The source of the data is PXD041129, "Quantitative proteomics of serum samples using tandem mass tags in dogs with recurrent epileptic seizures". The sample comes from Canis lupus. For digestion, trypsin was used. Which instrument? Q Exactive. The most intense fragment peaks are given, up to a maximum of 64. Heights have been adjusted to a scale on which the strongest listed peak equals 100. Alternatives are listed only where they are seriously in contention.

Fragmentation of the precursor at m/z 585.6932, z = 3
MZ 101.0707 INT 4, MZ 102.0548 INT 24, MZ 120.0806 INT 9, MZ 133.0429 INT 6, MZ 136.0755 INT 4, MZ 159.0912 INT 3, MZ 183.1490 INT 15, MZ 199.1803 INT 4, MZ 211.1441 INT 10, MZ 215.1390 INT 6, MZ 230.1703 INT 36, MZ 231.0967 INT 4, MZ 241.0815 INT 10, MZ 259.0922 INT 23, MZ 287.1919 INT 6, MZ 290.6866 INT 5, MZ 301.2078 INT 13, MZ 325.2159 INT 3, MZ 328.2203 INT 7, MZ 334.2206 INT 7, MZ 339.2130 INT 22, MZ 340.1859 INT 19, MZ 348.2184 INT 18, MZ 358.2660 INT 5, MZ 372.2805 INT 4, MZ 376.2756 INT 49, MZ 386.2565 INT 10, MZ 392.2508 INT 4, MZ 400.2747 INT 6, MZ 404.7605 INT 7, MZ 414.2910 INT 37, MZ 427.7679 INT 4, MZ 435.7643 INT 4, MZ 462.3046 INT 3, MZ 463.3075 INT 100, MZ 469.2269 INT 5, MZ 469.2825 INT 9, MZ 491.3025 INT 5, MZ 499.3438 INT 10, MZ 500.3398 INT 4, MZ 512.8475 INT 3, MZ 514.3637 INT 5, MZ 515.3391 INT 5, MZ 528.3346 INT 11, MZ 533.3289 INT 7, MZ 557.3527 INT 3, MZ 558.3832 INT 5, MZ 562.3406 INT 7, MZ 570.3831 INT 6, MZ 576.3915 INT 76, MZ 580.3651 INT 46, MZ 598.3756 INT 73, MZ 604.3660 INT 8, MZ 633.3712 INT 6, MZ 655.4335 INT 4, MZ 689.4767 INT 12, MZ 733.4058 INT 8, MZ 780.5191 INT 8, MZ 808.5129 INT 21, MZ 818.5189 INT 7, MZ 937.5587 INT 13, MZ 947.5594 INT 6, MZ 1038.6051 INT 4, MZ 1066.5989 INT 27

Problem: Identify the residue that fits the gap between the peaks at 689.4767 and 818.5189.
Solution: The peaks are 129.0422 apart, matching glutamate (E) with residue mass 129.0426.

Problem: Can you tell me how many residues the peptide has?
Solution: 12 amino acid residues.

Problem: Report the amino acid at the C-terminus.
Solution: Lysine, i.e. K.

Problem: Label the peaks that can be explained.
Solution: 463.3075 [y_2] | 576.3915 [y_3] | 598.3756 [b_4] | 376.2756 [y_1] | 580.3651 [b_4-18] | 414.2910 [b_2] | 230.1703 [tag ion] | 1066.5989 [b_8] | 102.0548 [imm E] | 259.0922 [int EE] | 808.5129 [b_6] | 340.1859 [int PIE] | 183.1490 [int LP-28] | 301.2078 [b_1] | 937.5587 [b_7] | 689.4767 [y_4] | 211.1441 [int LP] | 241.0815 [int EE-18] | 780.5191 [a_6] | 818.5189 [y_5] | 570.3831 [a_4] | 947.5594 [y_6] | 558.3832 [y_3-18] | 469.2269 [int PIEE] | 358.2660 [y_1-18] | 231.0967 [int EE-28] | 1038.6051 [a_8]

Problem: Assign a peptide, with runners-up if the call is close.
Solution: [TMT6plex]-ALPSPIEEIISK[TMT6plex] (firm)

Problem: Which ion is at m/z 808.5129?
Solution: The ion at m/z 808.5129 is b_6, corresponding to the first 6 residues (ALPSPI), charge 1+.

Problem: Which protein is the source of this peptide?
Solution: Ig-like domain-containing protein (A0A8I3P3U9), residues 350 to 361 (shared; other genes: 6).